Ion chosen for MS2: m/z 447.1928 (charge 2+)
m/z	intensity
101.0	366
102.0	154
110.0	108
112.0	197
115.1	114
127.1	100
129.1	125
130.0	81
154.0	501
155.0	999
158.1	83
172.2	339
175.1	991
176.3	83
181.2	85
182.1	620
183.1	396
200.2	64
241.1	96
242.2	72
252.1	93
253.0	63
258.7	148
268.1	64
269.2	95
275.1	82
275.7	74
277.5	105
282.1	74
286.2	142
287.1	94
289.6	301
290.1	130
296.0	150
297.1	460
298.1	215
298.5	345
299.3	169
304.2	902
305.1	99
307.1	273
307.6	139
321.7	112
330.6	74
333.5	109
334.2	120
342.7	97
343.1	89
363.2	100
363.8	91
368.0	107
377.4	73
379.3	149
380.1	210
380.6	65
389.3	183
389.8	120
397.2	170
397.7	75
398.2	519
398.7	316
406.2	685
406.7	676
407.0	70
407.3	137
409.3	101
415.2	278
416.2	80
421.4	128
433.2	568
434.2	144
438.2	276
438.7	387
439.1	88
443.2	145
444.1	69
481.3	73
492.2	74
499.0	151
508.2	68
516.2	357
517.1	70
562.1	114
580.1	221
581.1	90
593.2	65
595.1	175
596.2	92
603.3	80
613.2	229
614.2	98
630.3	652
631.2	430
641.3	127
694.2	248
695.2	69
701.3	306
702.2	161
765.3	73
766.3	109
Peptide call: QANM[Oxidation]EER 0.99
Modifications: oxidation on M4; Chemical formula: C33H56N12O15S; Theoretical neutral mass: 892.3709 Da; Precursor error: +0.2 ppm; Share of listed intensity explained: 30%; Bond coverage: 6 of 6; Protein match: Gelsolin (Gsn, P13020); Residues: 347-353; Taxon: Mus musculus; Order not fixed by the main ion series: none
Marked peaks:
y_1 175.1
y_2 304.2
b_2-H2O 182.1
y_3 433.2
b_3-NH3 297.1
a_1 101.0
a_2 172.2
b_6-H2O 701.3
prec-H2O²⁺ 438.2
y_5 694.2
y_4 580.1
b_3-H2O 296.0
b_4-H2O 443.2
y_3 13C 434.2
a_3 or y_2-H2O 286.2
y_4 13C 581.1
y_6 765.3
y_5 13C 695.2
b_2 200.2

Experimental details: This one is from Mus musculus. Proteins were cut into peptides with trypsin. Low-resolution MS/MS; allow 0.5 m/z on fragment masses.